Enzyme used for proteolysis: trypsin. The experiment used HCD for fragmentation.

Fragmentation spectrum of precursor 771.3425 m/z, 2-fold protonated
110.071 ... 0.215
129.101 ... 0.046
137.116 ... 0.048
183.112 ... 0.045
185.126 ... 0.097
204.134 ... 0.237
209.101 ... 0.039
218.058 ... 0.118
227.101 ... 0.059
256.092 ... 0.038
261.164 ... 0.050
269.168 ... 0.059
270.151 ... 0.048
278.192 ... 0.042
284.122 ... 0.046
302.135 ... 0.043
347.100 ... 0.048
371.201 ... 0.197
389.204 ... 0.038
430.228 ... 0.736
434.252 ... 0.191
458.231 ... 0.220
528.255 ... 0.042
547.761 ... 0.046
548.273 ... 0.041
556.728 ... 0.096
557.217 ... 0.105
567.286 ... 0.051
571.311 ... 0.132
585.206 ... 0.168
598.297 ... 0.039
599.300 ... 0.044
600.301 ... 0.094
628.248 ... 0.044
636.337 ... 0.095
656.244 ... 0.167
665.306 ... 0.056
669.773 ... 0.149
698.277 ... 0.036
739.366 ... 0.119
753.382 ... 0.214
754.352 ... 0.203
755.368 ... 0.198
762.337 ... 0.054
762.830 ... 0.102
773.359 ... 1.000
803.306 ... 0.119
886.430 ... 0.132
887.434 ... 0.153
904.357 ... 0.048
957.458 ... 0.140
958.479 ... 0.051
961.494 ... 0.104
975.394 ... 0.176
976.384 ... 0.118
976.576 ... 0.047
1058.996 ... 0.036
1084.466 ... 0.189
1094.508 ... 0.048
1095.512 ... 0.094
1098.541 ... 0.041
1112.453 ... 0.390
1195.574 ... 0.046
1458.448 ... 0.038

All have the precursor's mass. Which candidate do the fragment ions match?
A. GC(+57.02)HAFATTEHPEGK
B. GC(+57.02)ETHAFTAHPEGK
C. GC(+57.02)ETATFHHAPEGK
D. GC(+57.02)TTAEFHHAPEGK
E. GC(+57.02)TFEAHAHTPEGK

B
Match counts for b and y ions: 8 for A, 17 for B, 10 for C, 7 for D and 8 for E.

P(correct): 0.99
Peak assignments: [(110.07, "imm(H)"), (129.10, "y1-18"), (204.13, "y2"), (209.10, "int(HA)"), (218.06, "b2"), (227.10, "int(PE)"), (284.12, "int(PEG)"), (347.10, "b3"), (430.23, "y4"), (556.73, "b10^2"), (567.29, "y5"), (585.21, "b5"), (598.30, "y11^2"), (628.25, "a6"), (656.24, "b6"), (669.77, "b12^2"), (739.37, "y7"), (762.34, "p-18^2"), (762.83, "p-17^2"), (803.31, "b7"), (886.43, "y8"), (904.36, "b8"), (975.39, "b9"), (1112.45, "b10"), (1195.57, "y11")]